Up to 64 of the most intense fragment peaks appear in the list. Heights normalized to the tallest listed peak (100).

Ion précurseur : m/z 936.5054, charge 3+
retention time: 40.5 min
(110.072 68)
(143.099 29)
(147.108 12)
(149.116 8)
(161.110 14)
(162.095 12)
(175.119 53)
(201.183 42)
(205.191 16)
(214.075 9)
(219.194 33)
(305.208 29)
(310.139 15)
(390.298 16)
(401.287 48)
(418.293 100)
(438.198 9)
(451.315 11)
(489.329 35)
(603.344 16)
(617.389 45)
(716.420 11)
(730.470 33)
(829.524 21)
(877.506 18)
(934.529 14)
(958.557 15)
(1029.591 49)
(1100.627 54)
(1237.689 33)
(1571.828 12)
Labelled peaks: 175.119 = y1 +R | 401.287 = y3 +LL | 603.344 = y5 +SD | 716.420 = y6 +I | 829.524 = y7 +I | 958.557 = y8 +E | 1029.591 = y9 +A | 1100.627 = y10 +A | 1237.689 = y11 +H | 418.293 = b1 +(itraq8)-I | 489.329 = b2 +A | 617.389 = b3 +Q | 730.470 = b4 +I | 877.506 = b5 +M(ox) | 934.529 = b6 +G | 390.298 = a1 | 310.139 = internal PPD | 438.198 = internal PPDQ | 110.072 = immonium H
Putative peptide: (itraq8)-IAQIM(ox)GPPDQAQHAAEIISDLLR (confident)
Formula: C115[13C]7H203N34[15N]O38S; Monoisotopic mass: 2806.4954 Da; Intensity explained: 74%; Residues the ladder does not order: P7-Q12, S19-D20

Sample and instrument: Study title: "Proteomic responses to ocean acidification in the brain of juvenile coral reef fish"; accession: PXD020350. Sample source (organism): Acanthochromis polyacanthus. Experimental condition: material: whole brain; time: juvenile, 5 weeks old; extract: protein, tryptic peptides, SCX fractionated; mixed channels: control and elevated CO2 (short-term, long-term, inter-generational) for sensitive and tolerant parental phenotypes. The digest was prepared with trypsin. Data were collected on Q Exactive HF.